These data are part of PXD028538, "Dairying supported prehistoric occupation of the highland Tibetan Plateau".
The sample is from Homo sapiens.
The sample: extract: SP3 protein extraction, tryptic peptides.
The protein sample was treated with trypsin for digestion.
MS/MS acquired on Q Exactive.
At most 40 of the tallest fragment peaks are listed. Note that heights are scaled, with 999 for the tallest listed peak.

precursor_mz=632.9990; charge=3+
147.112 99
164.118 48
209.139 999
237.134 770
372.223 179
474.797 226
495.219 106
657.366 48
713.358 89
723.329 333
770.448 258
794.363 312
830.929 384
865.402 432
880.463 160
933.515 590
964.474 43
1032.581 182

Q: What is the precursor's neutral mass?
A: 1895.975 Da, obtained as 3 × (m/z − 1.00728).

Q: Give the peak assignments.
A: y(1) 147.112, a(2) 209.139, b(2) 237.134, y(3) 372.223, b(4) 495.219, y(5) 657.366, b(6) 723.329, y(6) 770.448, b(7) 794.363, y(14)++ 830.929, b(8) 865.402, y(15)++ 880.463, y(7) 933.515, b(9) 964.474, y(8) 1032.581

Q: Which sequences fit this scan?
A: HVQ(+0.98)Q(+0.98)IDAAVYLREPQK (0.99)